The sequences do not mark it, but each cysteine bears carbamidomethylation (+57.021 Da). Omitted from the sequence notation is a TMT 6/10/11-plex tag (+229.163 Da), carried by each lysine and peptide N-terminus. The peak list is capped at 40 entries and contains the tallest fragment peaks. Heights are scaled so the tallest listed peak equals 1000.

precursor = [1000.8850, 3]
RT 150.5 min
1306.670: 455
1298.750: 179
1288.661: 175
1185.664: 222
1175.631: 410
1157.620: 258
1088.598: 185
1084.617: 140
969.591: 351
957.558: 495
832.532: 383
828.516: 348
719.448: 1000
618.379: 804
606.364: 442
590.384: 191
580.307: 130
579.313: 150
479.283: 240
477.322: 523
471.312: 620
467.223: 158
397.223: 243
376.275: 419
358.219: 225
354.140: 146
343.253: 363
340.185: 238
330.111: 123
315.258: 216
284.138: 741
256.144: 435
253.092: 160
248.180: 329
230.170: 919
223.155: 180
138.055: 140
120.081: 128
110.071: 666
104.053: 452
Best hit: IQFPIEMSMPWILTDHILETK
How sure: very high, 99%
Modifications: only the fixed ones
Calculated mass: 2999.6270 Da
Precursor mass error: +2.1 ppm
Explained intensity: 89%
Bonds covered: 17 of 20
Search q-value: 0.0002
Ions assigned:
ion	m/z
immonium M	104.05
immonium H	110.07
immonium F	120.08
whole tag	230.17
internal DH	253.09
internal PW-CO	256.14
internal PW	284.14
a1	315.26
internal PIE	340.19
b1	343.25
internal TDH	354.14
y1	376.28
internal PWI	397.22
internal LTDH	467.22
b2	471.31
y2	477.32
a3	590.38
y3	606.36
b3	618.38
y4	719.45
b5	828.52
y5	832.53
b6	957.56
y6	969.59
y7	1084.62
b7	1088.60
b8-H2O	1157.62
b8	1175.63
y8	1185.66
b9-H2O	1288.66
y9	1298.75
b9	1306.67

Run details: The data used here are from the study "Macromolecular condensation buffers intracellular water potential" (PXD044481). Species sampled: Mus musculus. The sample: material: primary lung fibroblasts; tmt channels: control, hypoosmotic, hyperosmotic, low temperature, high temperature (duplicates) mixed in one run. Enzymatic digestion was performed using trypsin. The spectra come from Q Exactive, and fragmentation was by HCD.